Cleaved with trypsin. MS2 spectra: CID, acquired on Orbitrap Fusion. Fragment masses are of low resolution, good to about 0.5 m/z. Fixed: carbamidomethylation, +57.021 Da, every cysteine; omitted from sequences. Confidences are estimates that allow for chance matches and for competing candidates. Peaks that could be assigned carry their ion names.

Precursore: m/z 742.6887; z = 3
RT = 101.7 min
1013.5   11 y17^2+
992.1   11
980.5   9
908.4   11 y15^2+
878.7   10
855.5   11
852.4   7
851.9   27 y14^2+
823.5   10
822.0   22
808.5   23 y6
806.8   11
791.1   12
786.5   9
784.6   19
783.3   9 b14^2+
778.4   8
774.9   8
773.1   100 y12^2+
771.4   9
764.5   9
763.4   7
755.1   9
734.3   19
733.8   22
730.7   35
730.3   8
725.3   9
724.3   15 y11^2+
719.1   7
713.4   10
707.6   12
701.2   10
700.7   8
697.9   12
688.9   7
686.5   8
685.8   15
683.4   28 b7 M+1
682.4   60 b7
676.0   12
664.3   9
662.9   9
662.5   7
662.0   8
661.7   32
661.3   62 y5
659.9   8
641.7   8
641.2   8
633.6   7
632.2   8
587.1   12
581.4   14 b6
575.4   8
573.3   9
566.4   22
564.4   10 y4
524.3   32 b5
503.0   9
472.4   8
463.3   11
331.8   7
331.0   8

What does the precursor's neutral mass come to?
Evaluating 3 × (m/z − 1.00728) gives 2225.044 Da.

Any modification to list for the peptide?
No, none.

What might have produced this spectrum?
AEPLLGTPYTCSQFPNFQR, probability 99%

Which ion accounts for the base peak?
Peak m/z 773.1 -> y12^2+: the last 12 residues (PYTCSQFPNFQR), charge 2+.

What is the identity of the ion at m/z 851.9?
m/z 851.9 is labelled y14^2+, which refers to the last 14 residues (GTPYTCSQFPNFQR), charge 2+.

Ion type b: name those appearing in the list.
b5, b6, b7 and b14.

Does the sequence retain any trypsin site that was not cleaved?
There are none.